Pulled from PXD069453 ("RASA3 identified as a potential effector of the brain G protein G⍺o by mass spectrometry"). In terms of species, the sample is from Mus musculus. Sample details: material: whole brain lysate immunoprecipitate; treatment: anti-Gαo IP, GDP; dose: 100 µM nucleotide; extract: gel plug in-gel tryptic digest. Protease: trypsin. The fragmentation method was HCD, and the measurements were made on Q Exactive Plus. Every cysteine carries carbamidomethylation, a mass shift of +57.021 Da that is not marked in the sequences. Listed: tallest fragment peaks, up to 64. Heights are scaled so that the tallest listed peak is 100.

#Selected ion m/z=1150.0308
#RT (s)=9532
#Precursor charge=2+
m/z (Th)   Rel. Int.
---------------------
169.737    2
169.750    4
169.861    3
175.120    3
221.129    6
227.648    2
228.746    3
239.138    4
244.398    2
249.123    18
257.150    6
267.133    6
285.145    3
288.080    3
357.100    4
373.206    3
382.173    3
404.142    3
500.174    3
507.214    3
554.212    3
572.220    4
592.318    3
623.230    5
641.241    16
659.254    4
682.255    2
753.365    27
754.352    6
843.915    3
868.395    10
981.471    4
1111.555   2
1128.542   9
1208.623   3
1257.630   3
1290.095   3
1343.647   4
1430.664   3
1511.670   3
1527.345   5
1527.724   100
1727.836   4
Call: (ac)-ELGDDSLPSSQFLDGMNYLR [0.85] / something unlisted [0.15]
Elemental formula: C99H151N25O36S; Monoisotopic mass: 2298.0474 Da; Bonds covered: 11 of 19; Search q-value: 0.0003; Protein's organism: Mus musculus; Observed mass: 2298.047 Da
Fragment matches: 175.120 is y1, 257.150 is a2, 267.133 is b2-H2O, 285.145 is b2, 288.080 is int GDD, 554.212 is b5-H2O, 572.220 is b5, 641.241 is b6-H2O, 659.254 is b6, 753.365 is y6, 868.395 is y7, 981.471 is y8, 1128.542 is y9, 1343.647 is y11, 1430.664 is y12, 1527.724 is y13, 1727.836 is y15